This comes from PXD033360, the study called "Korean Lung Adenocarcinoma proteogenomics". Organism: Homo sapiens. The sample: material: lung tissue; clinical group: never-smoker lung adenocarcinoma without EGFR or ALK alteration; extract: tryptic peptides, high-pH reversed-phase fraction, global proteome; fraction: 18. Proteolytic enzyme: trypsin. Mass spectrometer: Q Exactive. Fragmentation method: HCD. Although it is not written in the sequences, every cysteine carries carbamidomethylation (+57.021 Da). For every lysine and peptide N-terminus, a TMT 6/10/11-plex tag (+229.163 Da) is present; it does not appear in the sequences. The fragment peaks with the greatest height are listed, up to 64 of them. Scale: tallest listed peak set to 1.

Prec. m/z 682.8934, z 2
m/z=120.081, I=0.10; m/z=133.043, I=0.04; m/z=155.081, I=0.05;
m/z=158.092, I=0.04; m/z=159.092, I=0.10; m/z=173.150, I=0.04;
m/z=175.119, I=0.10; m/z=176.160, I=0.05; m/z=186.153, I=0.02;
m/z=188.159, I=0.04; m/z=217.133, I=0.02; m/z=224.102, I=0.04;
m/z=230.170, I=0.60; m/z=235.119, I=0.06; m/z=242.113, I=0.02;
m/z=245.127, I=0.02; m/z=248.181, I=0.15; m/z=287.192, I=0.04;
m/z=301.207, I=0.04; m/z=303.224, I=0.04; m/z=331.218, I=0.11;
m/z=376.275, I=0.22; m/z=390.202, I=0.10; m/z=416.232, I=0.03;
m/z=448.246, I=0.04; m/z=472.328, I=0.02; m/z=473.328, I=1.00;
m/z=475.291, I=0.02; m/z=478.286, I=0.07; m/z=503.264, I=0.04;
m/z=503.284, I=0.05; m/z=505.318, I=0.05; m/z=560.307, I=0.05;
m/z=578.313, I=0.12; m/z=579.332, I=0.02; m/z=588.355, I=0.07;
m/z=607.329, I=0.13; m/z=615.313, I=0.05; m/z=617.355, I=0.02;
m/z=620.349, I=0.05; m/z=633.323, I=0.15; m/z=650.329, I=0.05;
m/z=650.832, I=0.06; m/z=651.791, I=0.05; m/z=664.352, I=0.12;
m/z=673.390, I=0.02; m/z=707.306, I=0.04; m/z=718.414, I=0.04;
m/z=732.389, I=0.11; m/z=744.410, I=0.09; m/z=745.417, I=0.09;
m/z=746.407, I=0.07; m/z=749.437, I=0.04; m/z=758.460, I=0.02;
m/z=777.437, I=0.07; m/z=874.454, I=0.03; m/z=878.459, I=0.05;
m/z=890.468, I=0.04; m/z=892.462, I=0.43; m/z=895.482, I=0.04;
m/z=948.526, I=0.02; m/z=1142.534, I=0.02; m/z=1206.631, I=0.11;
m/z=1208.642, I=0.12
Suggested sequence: TFEGIDPK, 0.99
Elemental formula: C57[13C]8H103N11[15N]2O18
Calculated mass: 1363.7753 Da
Error: -2.2 ppm
Cleavages seen: 7 of 7
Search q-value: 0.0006
Protein match: Rab GDP dissociation inhibitor beta (GDI2, P50395)
Position in protein: 157-164
Species: Homo sapiens
Neutral mass: 1363.772 Da
Order not fixed by the main ion series: none
Fragment matches: 120.081 -> immonium F, 230.170 -> cleaved tag, 303.224 -> a1+, 331.218 -> b1+, 376.275 -> y1+, 473.328 -> y2+, 478.286 -> b2+, 579.332 -> a3+, 588.355 -> y3+, 607.329 -> b3+, 664.352 -> b4+, 749.437 -> a5+, 758.460 -> y5+, 777.437 -> b5+, 874.454 -> b6-H2O+, 892.462 -> b6+